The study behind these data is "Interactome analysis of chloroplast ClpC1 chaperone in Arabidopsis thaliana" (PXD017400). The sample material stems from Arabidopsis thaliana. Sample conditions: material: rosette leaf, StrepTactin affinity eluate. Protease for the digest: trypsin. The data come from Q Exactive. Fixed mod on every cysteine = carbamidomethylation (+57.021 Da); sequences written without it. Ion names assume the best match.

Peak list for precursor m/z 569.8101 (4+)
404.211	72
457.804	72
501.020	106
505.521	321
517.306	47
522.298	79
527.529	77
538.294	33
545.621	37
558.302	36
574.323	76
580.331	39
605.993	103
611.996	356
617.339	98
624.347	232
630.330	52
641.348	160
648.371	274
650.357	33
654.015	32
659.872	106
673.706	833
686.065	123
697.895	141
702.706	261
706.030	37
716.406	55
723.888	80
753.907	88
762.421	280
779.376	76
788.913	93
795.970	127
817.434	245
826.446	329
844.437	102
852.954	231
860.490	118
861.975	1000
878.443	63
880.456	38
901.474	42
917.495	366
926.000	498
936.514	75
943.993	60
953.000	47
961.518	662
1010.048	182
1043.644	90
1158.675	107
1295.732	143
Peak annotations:
457.804: y7^2+
517.306: y4
641.348: y16^3+
648.371: y10^2+
673.706: y17^3+
697.895: y11^2+
702.706: y18^3+
753.907: y12-NH3^2+
762.421: y12^2+
817.434: y13-H2O^2+
826.446: y13^2+
852.954: y14-H2O^2+
861.975: y14^2+
880.456: b16^2+
917.495: y15-NH3^2+
926.000: y15^2+
953.000: y16-NH3^2+
961.518: y16^2+
1010.048: y17^2+
1043.644: y8
1158.675: y9
1295.732: y10
Top candidate: VASPAQAQEVHDELRKWLAK, probability 0.99
Modified residues: none
Chemical formula: C101H162N30O30
Calculated mass: 2275.2073 Da
Precursor mass error: +1.7 ppm
Matched intensity: 67%
Cleavages seen: 13 of 19
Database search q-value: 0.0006
Order not shown by the fragments: V1-A2, L14-K16, W17-K20